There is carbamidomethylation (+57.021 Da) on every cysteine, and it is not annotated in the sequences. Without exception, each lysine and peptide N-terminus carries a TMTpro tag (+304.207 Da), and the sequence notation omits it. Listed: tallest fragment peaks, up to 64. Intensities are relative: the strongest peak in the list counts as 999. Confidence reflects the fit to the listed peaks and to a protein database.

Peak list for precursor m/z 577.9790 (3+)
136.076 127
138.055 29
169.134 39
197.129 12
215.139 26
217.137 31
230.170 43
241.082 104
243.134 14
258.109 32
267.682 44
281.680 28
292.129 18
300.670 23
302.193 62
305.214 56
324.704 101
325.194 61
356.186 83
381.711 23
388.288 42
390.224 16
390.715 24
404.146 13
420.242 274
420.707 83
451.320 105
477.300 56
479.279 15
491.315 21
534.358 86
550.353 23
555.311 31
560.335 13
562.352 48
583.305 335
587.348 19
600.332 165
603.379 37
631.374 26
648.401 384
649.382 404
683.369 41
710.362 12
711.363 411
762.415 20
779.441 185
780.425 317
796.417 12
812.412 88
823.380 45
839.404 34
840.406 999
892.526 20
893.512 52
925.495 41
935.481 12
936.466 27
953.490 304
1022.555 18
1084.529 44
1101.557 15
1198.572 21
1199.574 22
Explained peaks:
y1 +K 451.320
y2 +T[-18.0106] 534.358
y2^2 267.682
y3 +N 648.401
y3^2 324.704
y4 +M 779.441
y4^2 390.224
y5 +L 892.526
b1 +D 420.242
b2 +Y 583.305
b3 +Q 711.363
b4 +E 840.406
b5 +L 953.490
b6 +M 1084.529
b7 +N 1198.572
y3-NH3 631.374
y4-NH3 762.415
y4-NH3^2 381.711
b4-NH3 823.380
b5-H2O 935.481
b5-NH3 936.466
a2 555.311
a3 683.369
a4 812.412
a5 925.495
EL-CO internal 215.139
EL internal 243.134
QE internal 258.109
YQ internal 292.129
Imm-Y 136.076
intact tag 305.214
b7 isotope 1199.574
Candidate peptides:
1. DYQELMNT[-18.0106]K | probable
Mods: dehydration on T8
Monoisotopic mass: 1730.9159 Da
Mass error: -0.4 ppm
Intensity explained: 67%
Backbone bonds with an ion: 8 of 8

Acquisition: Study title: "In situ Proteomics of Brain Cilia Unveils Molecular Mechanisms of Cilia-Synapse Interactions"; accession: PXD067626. Sampled organism(s): Mus musculus. Sample details: extract: streptavidin-enriched biotinylated proteins; fraction: fraction 6. The sample was digested using trypsin. The experiment used HCD for fragmentation.